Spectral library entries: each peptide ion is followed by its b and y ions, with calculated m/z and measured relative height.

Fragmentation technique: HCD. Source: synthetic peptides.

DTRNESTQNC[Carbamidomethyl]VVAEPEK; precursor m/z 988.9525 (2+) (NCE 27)
147.113:6[y1] 373.208:79[y3] 502.251:12[y4] 573.288:16[y5] 603.744:5[b10++] 616.269:4[b5]
653.278:5[b11++] 672.356:13[y6] 702.812:3[b12++] 703.301:6[b6] 931.455:100[y8] 932.407:4[b8]
1305.549:8[b11] 1361.637:4[y12] 1404.617:18[b12] 1475.654:14[b13] 1604.697:56[b14]

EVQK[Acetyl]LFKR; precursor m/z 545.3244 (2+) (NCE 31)
175.119:49[y1] 229.118:16[b2] 303.214:33[y2] 357.177:10[b3] 367.240:13[y5++] 431.269:57[y6++]
450.282:77[y3] 480.803:40[y7++] 527.282:14[b4] 563.366:90[y4] 640.366:6[b5] 733.472:89[y5]
787.435:2[b6] 861.531:100[y6] 915.530:2[b7] 960.599:2[y7]

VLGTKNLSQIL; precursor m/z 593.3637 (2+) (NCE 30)
132.102:8[y1] 213.160:35[b2] 245.186:34[y2] 270.181:4[b3] 371.229:2[b4] 373.245:3[y3]
407.245:3[b8++] 471.274:21[b9++] 499.324:1[b5] 527.816:8[b10++] 613.367:3[b6] 726.451:12[b7]
813.483:13[b8] 815.499:4[y7] 916.546:2[y8] 941.541:100[b9] 973.568:31[y9] 1054.625:7[b10]
1086.652:2[y10]

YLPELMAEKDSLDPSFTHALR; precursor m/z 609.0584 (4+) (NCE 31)
175.119:11[y1] 248.653:7[y4++] 277.155:19[b2] 288.203:4[y2] 299.177:4[y5++] 310.171:3[y8+++]
359.240:12[y3] 372.711:5[y6++] 386.208:4[y10+++] 416.227:4[y7++] 464.754:100[y8++] 496.299:20[y4]
522.267:12[y9++] 562.953:4[y15+++] 578.809:3[y10++] 597.347:16[y5] 606.633:6[y16+++] 622.325:4[y11++]
644.328:13[y17+++] 679.839:5[y12++] 687.342:10[y18+++] 719.693:34[y19+++] 743.886:9[y13++] 744.415:18[y6]
747.375:3[b6] 808.407:6[y14++] 831.447:17[y7] 843.926:10[y15++] 909.446:12[y16++] 928.500:58[y8]
965.988:15[y17++] 1030.510:6[y18++] 1043.527:11[y9] 1243.643:2[y11] 1358.670:3[y12]

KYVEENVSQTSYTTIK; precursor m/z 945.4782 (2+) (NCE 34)
147.113:53[y1] 260.197:38[y2] 292.166:36[b2] 361.245:42[y3] 391.234:53[b3] 462.292:64[y4]
520.277:20[b4] 589.788:5[b10++] 621.322:7[y11++] 625.356:27[y5] 649.319:25[b5] 712.388:47[y6]
763.362:25[b6] 813.435:42[y7] 862.430:44[b7] 881.431:4[y15++] 941.494:24[y8] 949.463:22[b8]
1028.526:100[y9] 1077.521:18[b9] 1127.594:31[y10] 1178.569:13[b10] 1241.637:35[y11] 1265.601:16[b11]
1370.680:29[y12] 1428.664:4[b12] 1499.722:31[y13] 1598.791:29[y14] 1761.854:9[y15]